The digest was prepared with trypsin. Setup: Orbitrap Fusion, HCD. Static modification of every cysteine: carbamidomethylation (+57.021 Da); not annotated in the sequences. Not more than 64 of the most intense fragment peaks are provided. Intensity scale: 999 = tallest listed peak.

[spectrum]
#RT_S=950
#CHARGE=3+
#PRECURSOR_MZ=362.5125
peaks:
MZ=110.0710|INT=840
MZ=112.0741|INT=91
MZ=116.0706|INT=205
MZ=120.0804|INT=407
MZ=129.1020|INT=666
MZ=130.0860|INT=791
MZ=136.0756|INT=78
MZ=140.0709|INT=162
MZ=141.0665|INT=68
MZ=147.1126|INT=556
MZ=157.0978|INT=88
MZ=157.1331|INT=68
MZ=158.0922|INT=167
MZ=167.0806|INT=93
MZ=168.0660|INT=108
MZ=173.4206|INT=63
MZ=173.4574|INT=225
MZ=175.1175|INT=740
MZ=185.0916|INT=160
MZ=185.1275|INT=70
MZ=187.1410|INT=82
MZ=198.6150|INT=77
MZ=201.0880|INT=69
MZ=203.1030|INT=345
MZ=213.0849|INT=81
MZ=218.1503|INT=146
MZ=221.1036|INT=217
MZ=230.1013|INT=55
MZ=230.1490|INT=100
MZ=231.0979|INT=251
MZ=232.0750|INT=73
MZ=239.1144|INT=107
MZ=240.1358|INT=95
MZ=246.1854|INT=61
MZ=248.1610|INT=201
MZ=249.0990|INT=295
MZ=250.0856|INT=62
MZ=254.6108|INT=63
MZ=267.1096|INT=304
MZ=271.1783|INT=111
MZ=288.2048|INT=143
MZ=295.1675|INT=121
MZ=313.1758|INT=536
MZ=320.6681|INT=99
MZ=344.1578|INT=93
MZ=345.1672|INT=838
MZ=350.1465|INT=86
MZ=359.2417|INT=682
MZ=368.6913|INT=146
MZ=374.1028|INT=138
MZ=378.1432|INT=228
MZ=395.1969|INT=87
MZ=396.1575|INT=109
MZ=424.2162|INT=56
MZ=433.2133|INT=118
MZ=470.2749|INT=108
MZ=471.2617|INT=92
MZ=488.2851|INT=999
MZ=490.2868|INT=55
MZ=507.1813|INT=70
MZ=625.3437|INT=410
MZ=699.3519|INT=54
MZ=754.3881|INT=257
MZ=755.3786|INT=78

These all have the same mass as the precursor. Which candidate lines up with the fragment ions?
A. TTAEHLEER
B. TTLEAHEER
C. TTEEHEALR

C

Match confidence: almost certain, 99%
Interpreted peaks: 110.0710 (Imm-H), 157.1331 (internal AL-CO), 158.0922 (y1-NH3), 175.1175 (y1), 185.0916 (b2-H2O), 185.1275 (internal AL), 201.0880 (internal EA), 203.1030 (b2), 231.0979 (internal TE), 239.1144 (internal EH-CO), 249.0990 (internal EH-H2O), 267.1096 (internal EH), 271.1783 (y2-NH3), 288.2048 (y2), 313.1758 (y5 2+), 359.2417 (y3), 368.6913 (y6-H2O 2+), 433.2133 (y7-H2O 2+), 470.2749 (y4-H2O), 471.2617 (y4-NH3), 488.2851 (y4), 625.3437 (y5), 754.3881 (y6)